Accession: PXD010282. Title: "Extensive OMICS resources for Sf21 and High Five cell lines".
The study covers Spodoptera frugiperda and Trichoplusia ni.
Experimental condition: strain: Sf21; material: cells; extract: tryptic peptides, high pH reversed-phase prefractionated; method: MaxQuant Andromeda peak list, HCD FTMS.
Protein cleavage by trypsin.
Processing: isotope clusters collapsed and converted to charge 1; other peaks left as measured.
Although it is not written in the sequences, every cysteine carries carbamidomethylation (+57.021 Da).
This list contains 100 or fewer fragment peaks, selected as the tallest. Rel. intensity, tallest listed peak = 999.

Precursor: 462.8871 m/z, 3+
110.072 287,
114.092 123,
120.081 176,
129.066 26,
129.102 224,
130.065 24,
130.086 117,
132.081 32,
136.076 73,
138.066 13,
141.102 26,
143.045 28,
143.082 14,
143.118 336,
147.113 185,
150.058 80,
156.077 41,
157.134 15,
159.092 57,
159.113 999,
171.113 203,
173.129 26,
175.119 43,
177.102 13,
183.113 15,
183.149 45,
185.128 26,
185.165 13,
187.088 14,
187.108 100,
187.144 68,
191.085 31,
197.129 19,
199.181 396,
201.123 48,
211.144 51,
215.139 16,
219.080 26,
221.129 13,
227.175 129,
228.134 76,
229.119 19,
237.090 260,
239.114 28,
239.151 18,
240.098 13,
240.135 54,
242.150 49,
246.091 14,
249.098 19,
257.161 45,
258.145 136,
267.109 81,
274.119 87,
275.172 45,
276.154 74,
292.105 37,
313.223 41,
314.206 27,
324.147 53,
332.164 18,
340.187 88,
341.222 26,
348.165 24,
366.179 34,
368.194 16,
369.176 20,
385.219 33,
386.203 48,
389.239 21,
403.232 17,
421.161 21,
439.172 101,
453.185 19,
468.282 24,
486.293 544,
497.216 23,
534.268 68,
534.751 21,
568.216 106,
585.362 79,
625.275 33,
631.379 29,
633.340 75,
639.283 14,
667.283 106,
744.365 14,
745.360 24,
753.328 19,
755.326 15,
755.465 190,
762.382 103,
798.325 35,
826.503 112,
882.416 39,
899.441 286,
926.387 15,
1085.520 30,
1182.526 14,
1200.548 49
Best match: SVDWHEVMQQK
ID confidence: 99%
Lower-ranked matches: nothing close
Mods: none; Molecular formula: C60H91N17O19S; Share of listed intensity explained: 43%; Backbone bonds with an ion: 9 of 10; Observed mass: 1385.639 Da
Assignments:
m/z 147.113: y1
m/z 275.172: y2
m/z 403.232: y3
m/z 534.268: y4
m/z 633.340: y5
m/z 762.382: y6
m/z 899.441: y7
m/z 1085.520: y8
m/z 1200.548: y9
m/z 187.108: b2
m/z 625.275: b5
m/z 129.102: y1-H2O
m/z 130.086: y1-NH3
m/z 257.161: y2-H2O
m/z 258.145: y2-NH3
m/z 385.219: y3-H2O
m/z 386.203: y3-NH3
m/z 744.365: y6-H2O
m/z 745.360: y6-NH3
m/z 882.416: y7-NH3
m/z 534.751: y8-NH3 2+
m/z 1182.526: y9-H2O
m/z 159.113: a2
m/z 348.165: int(HEV-H2O)
m/z 366.179: int(HEV)
m/z 439.172: int(DWH)
m/z 453.185: int(WHE)
m/z 497.216: int(HEVM)
m/z 568.216: int(DWHE)
m/z 110.072: Imm-H
m/z 159.092: Imm-W